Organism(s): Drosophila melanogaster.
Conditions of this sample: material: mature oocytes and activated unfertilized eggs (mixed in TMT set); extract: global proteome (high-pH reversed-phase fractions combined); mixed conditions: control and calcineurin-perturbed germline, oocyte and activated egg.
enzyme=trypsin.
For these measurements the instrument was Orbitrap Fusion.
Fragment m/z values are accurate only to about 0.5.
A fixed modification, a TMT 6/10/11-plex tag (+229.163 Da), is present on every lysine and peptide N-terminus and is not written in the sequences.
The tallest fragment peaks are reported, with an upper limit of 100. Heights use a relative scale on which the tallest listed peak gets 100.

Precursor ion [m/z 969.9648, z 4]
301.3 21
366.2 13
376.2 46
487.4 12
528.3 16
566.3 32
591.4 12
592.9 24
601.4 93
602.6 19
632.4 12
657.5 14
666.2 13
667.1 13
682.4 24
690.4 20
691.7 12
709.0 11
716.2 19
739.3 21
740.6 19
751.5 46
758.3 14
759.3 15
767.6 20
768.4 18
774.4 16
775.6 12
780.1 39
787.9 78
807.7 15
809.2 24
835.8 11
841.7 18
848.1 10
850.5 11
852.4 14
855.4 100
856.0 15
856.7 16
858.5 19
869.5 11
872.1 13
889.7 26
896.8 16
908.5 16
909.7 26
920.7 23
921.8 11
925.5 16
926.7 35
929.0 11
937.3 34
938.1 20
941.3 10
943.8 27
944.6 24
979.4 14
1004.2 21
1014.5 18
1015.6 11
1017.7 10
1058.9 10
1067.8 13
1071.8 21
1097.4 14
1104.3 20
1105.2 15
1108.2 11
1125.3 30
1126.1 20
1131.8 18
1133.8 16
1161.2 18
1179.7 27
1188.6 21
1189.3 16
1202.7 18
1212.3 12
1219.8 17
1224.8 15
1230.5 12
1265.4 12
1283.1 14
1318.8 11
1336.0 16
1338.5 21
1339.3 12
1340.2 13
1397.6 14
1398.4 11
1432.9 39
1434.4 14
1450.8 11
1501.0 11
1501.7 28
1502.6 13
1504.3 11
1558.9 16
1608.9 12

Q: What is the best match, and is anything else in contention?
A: LESAEVDGTAEVAGGAPHESAGPSDTGAASASS[Phospho]PQK
Estimated confidence: high, 90%

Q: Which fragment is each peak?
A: 376.2 [y1], 601.4 [y3], 301.3 [y3²⁺], 855.4 [y5], 926.7 [y6], 1188.6 [y23²⁺], 759.3 [b5], 858.5 [b6], 566.3 [b9²⁺], 1202.7 [b10], 1501.7 [b13], 780.1 [b14²⁺], 1432.9 [b29²⁺], 602.6 [y3 13C], 1502.6 [b13 13C]